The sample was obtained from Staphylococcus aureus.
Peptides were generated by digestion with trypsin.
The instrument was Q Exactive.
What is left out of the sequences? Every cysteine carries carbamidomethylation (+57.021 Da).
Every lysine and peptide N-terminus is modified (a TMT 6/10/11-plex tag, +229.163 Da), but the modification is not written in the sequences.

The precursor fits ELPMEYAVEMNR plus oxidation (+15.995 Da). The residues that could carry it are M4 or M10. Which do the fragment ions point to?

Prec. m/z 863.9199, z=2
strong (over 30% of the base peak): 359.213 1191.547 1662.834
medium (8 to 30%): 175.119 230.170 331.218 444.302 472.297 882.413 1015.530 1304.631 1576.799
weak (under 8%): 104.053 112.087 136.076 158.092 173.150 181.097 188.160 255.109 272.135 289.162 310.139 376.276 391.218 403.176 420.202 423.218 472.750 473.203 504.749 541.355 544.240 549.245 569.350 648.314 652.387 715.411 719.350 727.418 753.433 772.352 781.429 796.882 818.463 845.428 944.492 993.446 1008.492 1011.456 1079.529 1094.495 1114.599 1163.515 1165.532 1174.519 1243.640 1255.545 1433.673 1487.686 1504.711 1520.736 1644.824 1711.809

The modification is placed on M4, which gives ELPM(ox)EYAVEMNR. Supporting ion data: y(3) at 420.202, y(7) at 882.413 and y(8) at 1011.456. Fit: M4, not M10.

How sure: 0.99
Explained peaks:
175.119  y(1)
289.162  y(2)
420.202  y(3)
549.245  y(4)
648.314  y(5)
719.350  y(6)
882.413  y(7)
1011.456  y(8)
1255.545  y(10)
359.213  b(1)
472.297  b(2)
569.350  b(3)
845.428  b(5)
1008.492  b(6)
1079.529  b(7)
158.092  y(1)-17
272.135  y(2)-17
403.176  y(3)-17
993.446  y(8)-18
1094.495  y(9)-64
1191.547  y(10)-64
1304.631  y(11)-64
652.387  b(4)-64
781.429  b(5)-64
944.492  b(6)-64
1015.530  b(7)-64
1114.599  b(8)-64
1243.640  b(9)-64
331.218  a(1)
444.302  a(2)
541.355  a(3)
104.053  imm M
112.087  imm R-17
136.076  imm Y
230.170  cleaved tag